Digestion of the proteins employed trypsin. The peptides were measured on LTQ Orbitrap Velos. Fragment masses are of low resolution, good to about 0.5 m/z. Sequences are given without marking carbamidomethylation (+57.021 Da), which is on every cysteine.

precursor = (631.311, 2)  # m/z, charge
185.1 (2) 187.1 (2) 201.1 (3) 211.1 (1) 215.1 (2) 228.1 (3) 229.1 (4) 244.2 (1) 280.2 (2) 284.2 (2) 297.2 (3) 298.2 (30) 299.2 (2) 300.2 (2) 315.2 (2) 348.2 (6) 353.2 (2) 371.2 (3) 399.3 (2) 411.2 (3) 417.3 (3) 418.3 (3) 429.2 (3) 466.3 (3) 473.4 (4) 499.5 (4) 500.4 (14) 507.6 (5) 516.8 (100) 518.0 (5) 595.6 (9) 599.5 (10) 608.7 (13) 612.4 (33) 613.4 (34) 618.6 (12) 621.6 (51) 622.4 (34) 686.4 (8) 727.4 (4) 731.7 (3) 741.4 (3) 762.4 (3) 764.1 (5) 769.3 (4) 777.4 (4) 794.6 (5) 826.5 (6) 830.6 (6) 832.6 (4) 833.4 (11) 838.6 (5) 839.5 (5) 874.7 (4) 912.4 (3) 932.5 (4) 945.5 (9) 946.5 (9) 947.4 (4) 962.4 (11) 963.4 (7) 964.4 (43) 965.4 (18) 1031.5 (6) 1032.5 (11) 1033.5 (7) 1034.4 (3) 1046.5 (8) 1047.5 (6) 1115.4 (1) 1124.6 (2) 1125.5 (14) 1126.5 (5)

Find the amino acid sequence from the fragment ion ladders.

The precursor at m/z 631.311 with charge 2+ has a neutral mass of 1260.607 Da.

y series | from C-terminus | start H2O + H+ (19.018):
y(n) 185.1: +166.1 = residues left unassigned
y(n) 298.2: +113.1 = L/I
y(n) 500.4: +202.2 = a mass that would fit A + M, or D + S, or T + T
y(n) 686.4: +186.0 = a mass that would fit W, or A + D, or E + G, or S + V
y(n) 833.4: +147.0 = F
y(n) 962.4: +129.0 = E
y(n) 1125.5: +163.1 = Y
MH+ minus the last y ion: 136.1 = residues left unassigned

b series, N-terminal residue first, counted from a proton (1.007):
b2 300.2: +299.2 = a mass that would fit L/I + W
b3 429.2: +129.0 = E
b(n) 762.4: +333.2 = a mass that would fit F + W, or M(+15.99) + W
b(n) 964.4: +202.0 = a mass that would fit A + M, or D + S, or T + T
Final b -> MH+ less water: 279.2 = residues left unassigned

Reading, N- to C-terminus: (136.1 Da)YEF(186.0 Da)(202.0 Da)L(166.1 Da) (unresolved stretches are given as masses). Mass does not tell L from I, so L stands for either.

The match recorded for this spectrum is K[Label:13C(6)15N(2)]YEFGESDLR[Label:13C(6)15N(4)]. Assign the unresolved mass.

K[Label:13C(6)15N(2)] accounts for the 136.1 gap (calc. 136.109).
GE accounts for the 186.0 gap (calc. 186.064).
SD accounts for the 202.0 gap (calc. 202.059).
R[Label:13C(6)15N(4)] accounts for the 166.1 gap (calc. 166.109).
Its calculated mass is 1260.611 Da, and the precursor gives 1260.607.

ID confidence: 99%
Fragment ions:
185.1	y1 +R[Label:13C(6)15N(4)]
298.2	y2 +L
500.4	y4 +SD
315.2	y5^2+ +E
686.4	y6 +G
833.4	y7 +F
962.4	y8 +E
1125.5	y9 +Y
300.2	b2 +K[Label:13C(6)15N(2)]Y
429.2	b3 +E
762.4	b6 +FGE
964.4	b8 +SD
280.2	y2-H2O
945.5	y8-NH3
411.2	b3-H2O
946.5	b8-H2O
963.4	y8 13C
965.4	b8 13C
1126.5	y9 13C